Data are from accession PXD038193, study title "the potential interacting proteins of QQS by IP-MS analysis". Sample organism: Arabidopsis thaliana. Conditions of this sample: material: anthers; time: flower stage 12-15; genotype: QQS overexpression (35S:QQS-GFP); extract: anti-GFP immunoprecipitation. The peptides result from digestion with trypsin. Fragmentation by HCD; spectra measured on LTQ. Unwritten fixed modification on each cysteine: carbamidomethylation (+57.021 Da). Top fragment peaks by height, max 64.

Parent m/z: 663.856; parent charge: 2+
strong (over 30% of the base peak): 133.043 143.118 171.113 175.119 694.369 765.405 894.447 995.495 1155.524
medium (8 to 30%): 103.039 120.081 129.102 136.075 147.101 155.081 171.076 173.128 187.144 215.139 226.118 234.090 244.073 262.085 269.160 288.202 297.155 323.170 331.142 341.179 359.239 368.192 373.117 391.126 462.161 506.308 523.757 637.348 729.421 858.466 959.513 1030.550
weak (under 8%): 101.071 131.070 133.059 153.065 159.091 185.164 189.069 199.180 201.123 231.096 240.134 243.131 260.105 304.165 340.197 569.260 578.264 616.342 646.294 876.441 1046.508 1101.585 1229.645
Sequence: PGAAATEIELAQR (near certain)
PTMs: none
Monoisotopic mass: 1325.6939 Da
Bond coverage: 9 of 12
Protein: T-complex protein 1 subunit theta (CCT8, Q94K05)
Species: Arabidopsis thaliana
Neutral mass: 1325.697 Da
Order taken from the database: E9-Q12
Fragment ions: y1 (175.119); b3 (226.118); y8 (959.513); b2 (155.081); b4 (297.155); y9 (1030.550); y6 (729.421); y7 (858.466); b5 (368.192); a4 (269.160); y5 (616.342); y10 (1101.585); y12 (1229.645); a5 (340.197); immonium Q (101.071)